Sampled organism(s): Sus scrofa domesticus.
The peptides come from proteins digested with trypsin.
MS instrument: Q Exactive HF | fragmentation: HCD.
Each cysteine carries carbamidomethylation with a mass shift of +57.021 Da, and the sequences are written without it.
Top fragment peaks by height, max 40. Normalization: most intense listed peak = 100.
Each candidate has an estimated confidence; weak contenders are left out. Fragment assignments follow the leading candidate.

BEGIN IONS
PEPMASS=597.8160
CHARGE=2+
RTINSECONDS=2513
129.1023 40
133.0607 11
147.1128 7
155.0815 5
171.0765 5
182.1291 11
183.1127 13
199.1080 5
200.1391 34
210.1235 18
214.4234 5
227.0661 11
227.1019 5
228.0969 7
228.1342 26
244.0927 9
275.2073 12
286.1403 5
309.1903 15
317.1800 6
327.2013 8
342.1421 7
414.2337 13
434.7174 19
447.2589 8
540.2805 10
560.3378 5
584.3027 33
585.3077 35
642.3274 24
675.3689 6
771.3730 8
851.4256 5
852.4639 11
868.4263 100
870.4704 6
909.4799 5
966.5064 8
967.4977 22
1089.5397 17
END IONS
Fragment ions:
- 585.31: y6
- 642.33: y7 +G
- 771.37: y8 +E
- 868.43: y9 +P
- 434.72: y9++
- 967.50: y10 +V
- 228.13: b2 +QV
- 327.20: b3 +V
- 210.12: b2-H2O
- 309.19: b3-H2O
- 200.14: a2
- 155.08: internal GP
- 199.11: internal PE-CO
- 227.10: internal PE
Potential peptides:
1. QVVPEGQAGGPR (confidence 0.90)
Mods: none
Order not fixed by the main ion series: Q1-V2, Q7-R12